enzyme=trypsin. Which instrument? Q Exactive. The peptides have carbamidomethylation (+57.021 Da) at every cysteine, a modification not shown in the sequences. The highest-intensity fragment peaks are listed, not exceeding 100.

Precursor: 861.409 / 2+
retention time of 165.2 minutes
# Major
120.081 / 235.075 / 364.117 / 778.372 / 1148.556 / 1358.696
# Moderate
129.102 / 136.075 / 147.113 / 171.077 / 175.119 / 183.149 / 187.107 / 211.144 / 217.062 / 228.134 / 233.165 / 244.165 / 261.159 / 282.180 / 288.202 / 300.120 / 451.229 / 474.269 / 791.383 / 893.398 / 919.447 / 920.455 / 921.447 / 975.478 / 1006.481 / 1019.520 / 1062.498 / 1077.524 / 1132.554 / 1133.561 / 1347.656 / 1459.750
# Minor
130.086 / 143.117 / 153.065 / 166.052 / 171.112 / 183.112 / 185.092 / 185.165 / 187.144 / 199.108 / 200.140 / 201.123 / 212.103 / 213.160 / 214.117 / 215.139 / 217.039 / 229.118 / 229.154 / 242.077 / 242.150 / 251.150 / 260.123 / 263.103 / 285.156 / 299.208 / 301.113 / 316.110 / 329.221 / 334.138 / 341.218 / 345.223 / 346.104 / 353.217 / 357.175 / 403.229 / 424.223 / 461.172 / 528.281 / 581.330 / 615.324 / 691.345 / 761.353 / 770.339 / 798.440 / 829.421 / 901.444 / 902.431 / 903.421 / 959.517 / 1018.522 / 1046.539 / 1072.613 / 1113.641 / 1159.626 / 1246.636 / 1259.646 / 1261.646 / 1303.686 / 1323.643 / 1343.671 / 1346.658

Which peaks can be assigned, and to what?
y1 +R = 175.119, y3 +FE = 451.229, y6 +PTE = 778.372, y7 +D = 893.398, y8 +L = 1006.481, y9 +A = 1077.524, y10 +A = 1148.556, y11 +I = 1261.646, y12 +P = 1358.696, b2 +M[Oxidation]S = 235.075, b3 +E = 364.117, b4 +P = 461.172, b8 = 829.421, y6-NH3 = 761.353, b2-CH4SO = 171.077, b2-H2O = 217.062, b3-CH4SO = 300.120, b3-H2O = 346.104, int. PIA = 282.180, int. PIAA = 353.217, int. PIAALD = 581.330, immonium F = 120.081

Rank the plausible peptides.
- M[Oxidation]SEPIAALDPTEFER (0.99)

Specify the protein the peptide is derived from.
Myomesin-2 isoform X1 (myom2b, A0AC58H3X5), residues 428 to 442.